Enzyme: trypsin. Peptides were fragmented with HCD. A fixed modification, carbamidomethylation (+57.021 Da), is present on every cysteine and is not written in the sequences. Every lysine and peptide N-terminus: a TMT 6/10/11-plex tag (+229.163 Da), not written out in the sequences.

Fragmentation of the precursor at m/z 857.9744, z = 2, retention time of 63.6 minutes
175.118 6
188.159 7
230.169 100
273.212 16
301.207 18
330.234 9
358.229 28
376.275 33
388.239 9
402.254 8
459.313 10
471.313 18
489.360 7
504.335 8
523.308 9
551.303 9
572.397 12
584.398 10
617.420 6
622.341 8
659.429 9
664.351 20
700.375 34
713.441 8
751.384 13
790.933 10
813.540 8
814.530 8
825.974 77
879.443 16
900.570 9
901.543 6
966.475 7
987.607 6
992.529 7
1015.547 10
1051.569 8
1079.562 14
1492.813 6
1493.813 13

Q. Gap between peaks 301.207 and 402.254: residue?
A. With a residue mass of 101.048, threonine (T) matches the gap of 101.047.

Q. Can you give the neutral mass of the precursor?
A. 1713.934 Da, the result of (m/z minus 1.00728) times 2.

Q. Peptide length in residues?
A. The peptide has 12 residues.

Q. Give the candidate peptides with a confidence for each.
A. ATFDSGTGLLM(ox)K
Match confidence: probable, 95%

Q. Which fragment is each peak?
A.
* 376.275 = y1
* 523.308 = y2
* 301.207 = b1
* 402.254 = b2
* 664.351 = b4
* 751.384 = b5
* 966.475 = b8
* 1079.562 = b9
* 459.313 = y2-CH4SO
* 572.397 = y3-CH4SO
* 900.570 = y7-CH4SO
* 987.607 = y8-CH4SO
* 273.212 = a1
* 1051.569 = a9
* 825.974 = precursor-CH4SO++
* 230.169 = tag ion
Probable co-eluting peptide: ASYAEQLSM(ox)LK, charge 2, m/z 857.98; its peaks: b2 388.239, y2 489.360, b3 551.303, b4 622.341, b6 879.443, b7 992.529